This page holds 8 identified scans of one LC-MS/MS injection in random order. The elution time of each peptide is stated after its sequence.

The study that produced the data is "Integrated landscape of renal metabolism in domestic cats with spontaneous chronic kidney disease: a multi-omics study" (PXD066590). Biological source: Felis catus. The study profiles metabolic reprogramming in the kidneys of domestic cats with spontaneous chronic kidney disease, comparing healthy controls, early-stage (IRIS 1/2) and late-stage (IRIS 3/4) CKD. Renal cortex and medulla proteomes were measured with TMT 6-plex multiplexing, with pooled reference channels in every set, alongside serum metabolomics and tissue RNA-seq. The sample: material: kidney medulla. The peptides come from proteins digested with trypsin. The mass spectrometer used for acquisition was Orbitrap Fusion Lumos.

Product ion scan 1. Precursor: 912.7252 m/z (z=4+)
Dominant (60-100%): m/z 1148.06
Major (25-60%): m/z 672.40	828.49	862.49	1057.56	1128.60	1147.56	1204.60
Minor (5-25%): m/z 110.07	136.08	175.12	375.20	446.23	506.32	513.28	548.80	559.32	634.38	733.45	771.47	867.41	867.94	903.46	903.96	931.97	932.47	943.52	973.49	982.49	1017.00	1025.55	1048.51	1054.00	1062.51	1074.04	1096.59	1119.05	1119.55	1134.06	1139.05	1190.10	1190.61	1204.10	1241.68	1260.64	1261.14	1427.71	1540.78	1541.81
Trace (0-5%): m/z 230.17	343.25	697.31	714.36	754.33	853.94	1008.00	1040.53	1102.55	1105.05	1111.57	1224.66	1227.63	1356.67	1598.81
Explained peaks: 175.12 [y1 +R]; 375.20 [y3 +AE]; 446.23 [y4 +A]; 559.32 [y5 +L]; 672.40 [y6 +L]; 771.47 [y7 +V]; 828.49 [y8 +G]; 943.52 [y9 +D]; 1057.56 [y10 +N]; 1128.60 [y11 +A]; 1241.68 [y12 +L]; 1102.55 [y31^3]; 343.25 [b1 +[+229.1629]-L]; 506.32 [b2 +Y]; 634.38 [b3 +Q]; 733.45 [b4 +V]; 862.49 [b5 +E]; 1025.55 [b6 +Y]; 1096.59 [b7 +A]; 1227.63 [b8 +M]; 1356.67 [b9 +E]; 1427.71 [b10 +A]; 1540.78 [b11 +I]; 867.94 [b13^2 +GH]; 903.46 [b14^2 +A]; 931.97 [b15^2 +G]; 982.49 [b16^2 +T]; 1062.51 [b17^2 +C[+57.0215]]; 1119.05 [b18^2 +L]; 1147.56 [b19^2 +G]; 1204.10 [b20^2 +I]; 1260.64 [b21^2 +L]; 1040.53 [y10-NH3]; 1111.57 [y11-NH3]; 1224.66 [y12-NH3]; 973.49 [b16-H2O^2]; 1054.00 [b17-NH3^2]; 1139.05 [b19-NH3^2]; 110.07 [Imm-H]; 136.08 [Imm-Y]; 230.17 [cleaved tag]; 903.96 [b14^2+i]; 932.47 [b15^2+i]; 1119.55 [b18^2+i]; 1148.06 [b19^2+i]; 1204.60 [b20^2+i]; 1261.14 [b21^2+i]
Candidates, best first:
1. [+229.1629]-LYQVEYAMEAIGHAGTC[+57.0215]LGILANDGVLLAAER 99%
RT: 165.7 min

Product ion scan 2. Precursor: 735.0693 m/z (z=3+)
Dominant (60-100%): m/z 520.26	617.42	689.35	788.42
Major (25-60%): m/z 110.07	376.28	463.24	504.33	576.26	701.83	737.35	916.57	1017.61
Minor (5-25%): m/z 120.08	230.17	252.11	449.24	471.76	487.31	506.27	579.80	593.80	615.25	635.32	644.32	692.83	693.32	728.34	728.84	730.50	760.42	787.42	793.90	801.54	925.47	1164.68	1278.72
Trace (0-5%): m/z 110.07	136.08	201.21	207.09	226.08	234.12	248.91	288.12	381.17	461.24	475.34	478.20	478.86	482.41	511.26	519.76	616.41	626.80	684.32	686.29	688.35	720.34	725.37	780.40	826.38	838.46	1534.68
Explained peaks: 376.28 [y1 +K[+229.1629]]; 504.33 [y2 +Q]; 617.42 [y3 +I]; 730.50 [y4 +I]; 801.54 [y5 +A]; 916.57 [y6 +D]; 1017.61 [y7 +T]; 1164.68 [y8 +F]; 1278.72 [y9 +N]; 461.24 [b2 +[+229.1629]-AC[+57.0215]]; 576.26 [b3 +D]; 689.35 [b4 +L]; 788.42 [b5 +V]; 925.47 [b6 +H]; 463.24 [b6^2]; 520.26 [b7^2 +N]; 593.80 [b8^2 +F]; 644.32 [b9^2 +T]; 701.83 [b10^2 +D]; 737.35 [b11^2 +A]; 793.90 [b12^2 +I]; 487.31 [y2-NH3]; 511.26 [b7-H2O^2]; 635.32 [b9-H2O^2]; 692.83 [b10-H2O^2]; 693.32 [b10-NH3^2]; 728.34 [b11-H2O^2]; 728.84 [b11-NH3^2]; 760.42 [a5]; 252.11 [int. HN]; 288.12 [int. TDA]; 478.20 [int. NFTD]; 110.07 [Imm-H]; 120.08 [Imm-F]; 230.17 [cleaved tag]
Candidates, best first:
1. [+229.1629]-AC[+57.0215]DLVHNFTDAIIQK[+229.1629] 99%
RT: 134.9 min

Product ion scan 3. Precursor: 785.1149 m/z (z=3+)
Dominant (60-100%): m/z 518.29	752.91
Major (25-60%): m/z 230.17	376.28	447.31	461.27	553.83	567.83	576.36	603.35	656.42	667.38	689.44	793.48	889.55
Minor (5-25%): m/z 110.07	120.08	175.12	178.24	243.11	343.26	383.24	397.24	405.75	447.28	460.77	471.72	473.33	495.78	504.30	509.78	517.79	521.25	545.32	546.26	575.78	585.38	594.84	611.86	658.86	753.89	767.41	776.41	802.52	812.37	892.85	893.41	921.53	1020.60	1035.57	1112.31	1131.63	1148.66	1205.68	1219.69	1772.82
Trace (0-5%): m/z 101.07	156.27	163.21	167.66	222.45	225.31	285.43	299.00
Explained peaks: 376.28 [y1 +K[+229.1629]]; 447.31 [y2 +A]; 576.36 [y3 +E]; 689.44 [y4 +I]; 802.52 [y5 +L]; 889.55 [y6 +S]; 1020.60 [y7 +M]; 1148.66 [y8 +Q]; 1219.69 [y9 +A]; 343.26 [b1 +[+229.1629]-I]; 585.38 [b3 +LE]; 656.42 [b4 +A]; 793.48 [b5 +H]; 397.24 [b5^2]; 921.53 [b6 +Q]; 461.27 [b6^2]; 1035.57 [b7 +N]; 518.29 [b7^2]; 567.83 [b8^2 +V]; 1205.68 [b9 +A]; 603.35 [b9^2]; 667.38 [b10^2 +Q]; 776.41 [b12^2 +MS]; 1131.63 [y8-NH3]; 509.78 [b7-NH3^2]; 594.84 [b9-NH3^2]; 658.86 [b10-NH3^2]; 767.41 [b12-H2O^2]; 243.11 [int. QN]; 101.07 [Imm-Q]; 110.07 [Imm-H]; 230.17 [cleaved tag]
Candidates, best first:
1. [+229.1629]-ILEAHQNVAQMSLIEAK[+229.1629] 99%
RT: 110.7 min

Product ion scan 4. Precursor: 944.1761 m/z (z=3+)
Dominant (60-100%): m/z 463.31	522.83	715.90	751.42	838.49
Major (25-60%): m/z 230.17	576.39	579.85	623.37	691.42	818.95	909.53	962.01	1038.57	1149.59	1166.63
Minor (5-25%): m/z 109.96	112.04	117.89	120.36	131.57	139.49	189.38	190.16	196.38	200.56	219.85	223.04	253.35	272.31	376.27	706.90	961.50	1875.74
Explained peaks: 376.27 [y1 +K[+229.1629]]; 463.31 [y2 +S]; 576.39 [y3 +I]; 691.42 [y4 +D]; 838.49 [y5 +F]; 909.53 [y6 +A]; 1038.57 [y7 +E]; 1166.63 [y8 +Q]; 522.83 [b5^2]; 579.85 [b6^2 +N]; 623.37 [b7^2 +S]; 715.90 [b9^2 +QG]; 751.42 [b10^2 +A]; 961.50 [b13^2 +YQE]; 1149.59 [y8-NH3]; 706.90 [b9-H2O^2]; 230.17 [cleaved tag]
Candidates, best first:
1. [+229.1629]-K[+229.1629]QTIDNSQGAYQEAFDISK[+229.1629] 99%
RT: 93.3 min

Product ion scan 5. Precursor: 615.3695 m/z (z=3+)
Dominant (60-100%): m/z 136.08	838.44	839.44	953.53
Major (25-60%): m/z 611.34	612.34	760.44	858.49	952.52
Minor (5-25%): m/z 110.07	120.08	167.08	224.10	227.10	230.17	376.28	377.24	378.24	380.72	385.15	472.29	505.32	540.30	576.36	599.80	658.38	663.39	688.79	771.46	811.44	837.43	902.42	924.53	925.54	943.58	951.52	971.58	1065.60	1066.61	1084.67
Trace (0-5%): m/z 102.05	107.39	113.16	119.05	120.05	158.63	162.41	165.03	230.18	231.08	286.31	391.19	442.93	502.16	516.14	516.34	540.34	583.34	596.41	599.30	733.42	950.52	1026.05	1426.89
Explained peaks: 376.28 [y1 +K[+229.1629]]; 505.32 [y2 +E]; 576.36 [y3 +A]; 663.39 [y4 +S]; 760.44 [y5 +P]; 380.72 [y5^2]; 472.29 [b2 +[+229.1629]-LE]; 658.38 [b3 +W]; 771.46 [b4 +L]; 858.49 [b5 +S]; 971.58 [b6 +L]; 1084.67 [b7 +L]; 943.58 [a6]; 102.05 [Imm-E]; 230.17 [cleaved tag]
Candidates, best first:
1. [+229.1629]-LEWLSLLPSAEK[+229.1629] 99%
RT: 154.6 min

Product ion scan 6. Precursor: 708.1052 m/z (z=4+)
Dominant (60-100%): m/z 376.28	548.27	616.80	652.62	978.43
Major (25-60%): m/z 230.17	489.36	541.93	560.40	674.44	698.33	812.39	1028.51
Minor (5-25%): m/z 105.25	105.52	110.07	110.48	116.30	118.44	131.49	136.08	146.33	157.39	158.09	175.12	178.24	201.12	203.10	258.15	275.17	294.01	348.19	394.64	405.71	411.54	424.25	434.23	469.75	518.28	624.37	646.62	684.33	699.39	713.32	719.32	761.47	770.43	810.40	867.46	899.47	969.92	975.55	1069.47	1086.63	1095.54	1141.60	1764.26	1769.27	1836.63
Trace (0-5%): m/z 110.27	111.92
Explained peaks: 376.28 [y1 +K[+229.1629]]; 489.36 [y2 +L]; 560.40 [y3 +A]; 674.44 [y4 +N]; 761.47 [y5 +S]; 348.19 [b4^2]; 810.40 [b5 +D]; 405.71 [b5^2]; 1095.54 [b8 +LGD]; 548.27 [b8^2]; 616.80 [b9^2 +H]; 411.54 [b9^3]; 698.33 [b10^2 +Y]; 812.39 [b12^2 +LD]; 541.93 [b12^3]; 978.43 [b15^2 +C[+57.0215]GD]; 652.62 [b15^3]; 719.32 [b17^3 +LS]; 969.92 [b15-NH3^2]; 1069.47 [b17-H2O^2]; 201.12 [int. LS]; 110.07 [Imm-H]; 136.08 [Imm-Y]; 230.17 [cleaved tag]
Candidates, best first:
1. [+229.1629]-RGHDDLGDHYLDC[+57.0215]GDLSNALK[+229.1629] 99%
RT: 70.1 min

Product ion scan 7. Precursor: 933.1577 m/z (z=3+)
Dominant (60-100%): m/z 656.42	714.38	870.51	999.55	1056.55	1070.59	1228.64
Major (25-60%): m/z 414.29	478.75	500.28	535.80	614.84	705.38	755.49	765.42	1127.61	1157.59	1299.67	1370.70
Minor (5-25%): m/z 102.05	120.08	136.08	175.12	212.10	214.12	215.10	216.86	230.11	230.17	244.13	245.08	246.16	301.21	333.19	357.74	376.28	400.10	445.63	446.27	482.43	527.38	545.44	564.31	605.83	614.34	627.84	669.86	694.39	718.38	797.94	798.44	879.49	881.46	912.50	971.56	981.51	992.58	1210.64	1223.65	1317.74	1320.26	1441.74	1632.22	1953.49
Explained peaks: 175.12 [y1 +R]; 246.16 [y2 +A]; 333.19 [y3 +S]; 446.27 [y4 +L]; 694.39 [y6 +TF]; 765.42 [y7 +A]; 912.50 [y8 +F]; 1056.55 [y10 +GS]; 1157.59 [y11 +T]; 1228.64 [y12 +A]; 1299.67 [y13 +A]; 1370.70 [y14 +A]; 1441.74 [y15 +A]; 301.21 [b1 +[+229.1629]-A]; 414.29 [b2 +I]; 527.38 [b3 +L]; 656.42 [b4 +E]; 755.49 [b5 +V]; 870.51 [b6 +D]; 999.55 [b7 +E]; 1070.59 [b8 +A]; 1127.61 [b9 +G]; 981.51 [y9-H2O]; 971.56 [a7]; 212.10 [int. TQ-H2O]; 214.12 [int. AAA]; 215.10 [int. VD]; 230.11 [int. TQ]; 244.13 [int. AAT]; 245.08 [int. DE]; 102.05 [Imm-E]; 120.08 [Imm-F]; 230.17 [cleaved tag]
Candidates, best first:
1. [+229.1629]-AILEVDEAGTQAAAATGSFATFLSAR 99%
RT: 154.8 min

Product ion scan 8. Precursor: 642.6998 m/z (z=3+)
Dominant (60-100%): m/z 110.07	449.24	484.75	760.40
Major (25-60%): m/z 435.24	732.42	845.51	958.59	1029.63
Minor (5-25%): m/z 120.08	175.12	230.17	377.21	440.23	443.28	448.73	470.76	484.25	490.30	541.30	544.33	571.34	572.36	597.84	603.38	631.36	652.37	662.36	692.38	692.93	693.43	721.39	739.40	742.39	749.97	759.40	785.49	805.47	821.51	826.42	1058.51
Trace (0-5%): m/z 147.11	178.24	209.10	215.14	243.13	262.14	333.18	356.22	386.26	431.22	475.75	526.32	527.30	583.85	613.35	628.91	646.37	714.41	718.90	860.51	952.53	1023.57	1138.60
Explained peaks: 175.12 [y1 +R]; 377.21 [y3 +TT]; 490.30 [y4 +L]; 603.38 [y5 +I]; 732.42 [y6 +E]; 845.51 [y7 +I]; 958.59 [y8 +L]; 1029.63 [y9 +A]; 583.85 [y10^2 +H]; 386.26 [b2 +[+229.1629]-GV]; 443.28 [b3 +G]; 544.33 [b4 +T]; 631.36 [b5 +S]; 760.40 [b6 +E]; 449.24 [b7^2 +H]; 484.75 [b8^2 +A]; 541.30 [b9^2 +L]; 597.84 [b10^2 +I]; 662.36 [b11^2 +E]; 718.90 [b12^2 +I]; 526.32 [b4-H2O]; 613.35 [b5-H2O]; 742.39 [b6-H2O]; 440.23 [b7-H2O^2]; 475.75 [b8-H2O^2]; 209.10 [int. HA]; 215.14 [int. LT]; 243.13 [int. IE]; 356.22 [int. LIE]; 110.07 [Imm-H]; 230.17 [cleaved tag]
Candidates, best first:
1. [+229.1629]-GVGTSEHALIEILTTR 99%
RT: 125.6 min